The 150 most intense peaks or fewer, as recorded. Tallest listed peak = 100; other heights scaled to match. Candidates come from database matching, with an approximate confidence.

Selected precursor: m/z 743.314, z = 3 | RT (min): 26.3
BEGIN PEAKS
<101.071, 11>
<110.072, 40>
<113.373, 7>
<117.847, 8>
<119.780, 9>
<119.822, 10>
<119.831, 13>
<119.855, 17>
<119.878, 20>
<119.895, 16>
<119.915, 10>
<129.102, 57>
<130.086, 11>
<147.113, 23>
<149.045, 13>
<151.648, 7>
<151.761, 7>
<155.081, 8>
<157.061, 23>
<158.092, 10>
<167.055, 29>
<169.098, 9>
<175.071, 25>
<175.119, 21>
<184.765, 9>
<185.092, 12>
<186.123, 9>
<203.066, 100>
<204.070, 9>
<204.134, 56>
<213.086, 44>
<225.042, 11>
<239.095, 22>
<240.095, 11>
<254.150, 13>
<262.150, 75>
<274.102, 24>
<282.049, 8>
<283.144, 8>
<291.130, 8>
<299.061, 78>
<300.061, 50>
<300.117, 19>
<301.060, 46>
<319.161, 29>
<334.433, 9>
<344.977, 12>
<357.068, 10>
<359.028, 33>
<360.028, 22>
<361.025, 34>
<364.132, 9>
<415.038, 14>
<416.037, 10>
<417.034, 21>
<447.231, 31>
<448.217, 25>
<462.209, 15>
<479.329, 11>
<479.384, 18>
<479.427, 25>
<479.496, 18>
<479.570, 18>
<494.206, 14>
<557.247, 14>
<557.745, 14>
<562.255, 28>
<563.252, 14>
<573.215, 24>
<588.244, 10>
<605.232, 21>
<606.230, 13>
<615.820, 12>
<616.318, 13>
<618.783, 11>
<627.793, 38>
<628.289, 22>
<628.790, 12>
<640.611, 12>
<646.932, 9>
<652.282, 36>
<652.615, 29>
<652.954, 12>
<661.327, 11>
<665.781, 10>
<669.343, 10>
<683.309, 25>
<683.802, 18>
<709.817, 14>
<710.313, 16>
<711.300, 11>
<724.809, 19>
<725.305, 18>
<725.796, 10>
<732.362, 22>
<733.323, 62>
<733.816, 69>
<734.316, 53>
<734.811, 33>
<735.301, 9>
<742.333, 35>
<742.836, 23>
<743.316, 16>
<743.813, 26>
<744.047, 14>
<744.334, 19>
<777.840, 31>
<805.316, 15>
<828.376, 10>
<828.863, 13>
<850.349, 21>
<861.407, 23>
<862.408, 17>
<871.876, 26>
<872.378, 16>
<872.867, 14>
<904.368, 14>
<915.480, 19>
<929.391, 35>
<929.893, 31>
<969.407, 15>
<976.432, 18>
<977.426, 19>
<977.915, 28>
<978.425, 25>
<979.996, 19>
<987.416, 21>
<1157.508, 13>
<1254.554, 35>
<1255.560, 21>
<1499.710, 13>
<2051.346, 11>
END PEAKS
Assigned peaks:
147.113 → y1
204.134 → y2
319.161 → y3
850.349 → y8
987.416 → y9
494.206 → y9++
1157.508 → y11
1254.554 → y12
627.793 → y12++
777.840 → y15++
828.376 → y16++
871.876 → y17++
929.391 → y18++
977.915 → y19++
652.282 → y19+++
203.066 → b2
274.102 → b3
573.215 → b6
129.102 → y1-H2O
130.086 → y1-NH3
186.123 → y2-H2O
969.407 → y9-H2O
618.783 → y12-H2O++
683.309 → y13-NH3++
175.071 → a2
743.316 → precursor+++
300.117 → int(PDS)
101.071 → imm Q
110.072 → imm H
204.070 → b2 13C
628.289 → y12++ 13C
628.790 → y12++ 13C2
652.615 → y19+++ 13C
652.954 → y19+++ 13C2
872.378 → y17++ 13C
929.893 → y18++ 13C
978.425 → y19++ 13C
1255.560 → y12 13C
Peptide call: SDAPDSTGDQPGLHQDNSSN(+0.98)GK - secure
Explained intensity: 35%; Backbone bonds with an ion: 13 of 21; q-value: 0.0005; Taxon: Homo sapiens

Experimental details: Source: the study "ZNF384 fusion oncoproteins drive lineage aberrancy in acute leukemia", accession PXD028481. The analysed material came from Homo sapiens. Digested with trypsin. Mass spectrometer: Q Exactive. Fragmentation method: HCD.